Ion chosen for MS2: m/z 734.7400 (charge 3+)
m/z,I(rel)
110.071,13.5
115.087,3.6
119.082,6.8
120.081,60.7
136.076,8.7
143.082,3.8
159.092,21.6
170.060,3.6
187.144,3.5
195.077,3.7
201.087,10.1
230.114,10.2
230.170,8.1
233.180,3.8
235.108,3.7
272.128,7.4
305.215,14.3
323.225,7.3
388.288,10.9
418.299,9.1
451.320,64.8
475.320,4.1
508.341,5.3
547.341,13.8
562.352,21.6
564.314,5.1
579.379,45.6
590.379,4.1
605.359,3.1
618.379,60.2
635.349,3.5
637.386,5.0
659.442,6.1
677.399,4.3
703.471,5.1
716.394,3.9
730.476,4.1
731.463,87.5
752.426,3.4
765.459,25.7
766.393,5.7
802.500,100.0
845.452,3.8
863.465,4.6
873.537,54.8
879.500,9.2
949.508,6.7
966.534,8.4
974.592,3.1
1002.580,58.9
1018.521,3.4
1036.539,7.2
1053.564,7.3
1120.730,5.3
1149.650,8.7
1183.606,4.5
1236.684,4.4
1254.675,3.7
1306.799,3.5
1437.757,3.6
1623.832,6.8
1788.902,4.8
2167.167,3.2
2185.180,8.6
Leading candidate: [+304.2071]-LEALAAEFSSNWQK[+304.2071] - 99%
Formula: C88[13C]14H158N20[15N]4O29; Precursor mass error: +0.2 ppm; Matched intensity: 80%; Backbone bonds with an ion: 13 of 13; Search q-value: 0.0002; Precursor neutral mass: 2201.198 Da; Residues whose order the peaks leave open: none
Peak labels: y1 at 451.320; y2 at 579.379; y3 at 765.459; y4 at 879.500; y5 at 966.534; y6 at 1053.564; b1 at 418.299; b2 at 547.341; b3 at 618.379; b4 at 731.463; b5 at 802.500; b6 at 873.537; b7 at 1002.580; b8 at 1149.650; b9 at 1236.684; b11 at 1437.757; b12 at 1623.832; y2-17 at 562.352; y5-17 at 949.508; y6-17 at 1036.539; y7-17 at 1183.606; a3 at 590.379; a4 at 703.471; a7 at 974.592; int AA-28 at 115.087; int AA at 143.082; int EA at 201.087; int FS at 235.108; immonium F at 120.081; immonium W at 159.092; intact tag at 305.215

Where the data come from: Species sampled: Rattus norvegicus. Recorded for this sample: material: hippocampus; time: young adult (8 weeks old at start); tmt mix: ethanol gavage and water gavage rats; fraction: 13. The protease here was trypsin. Instrument: Q Exactive HF.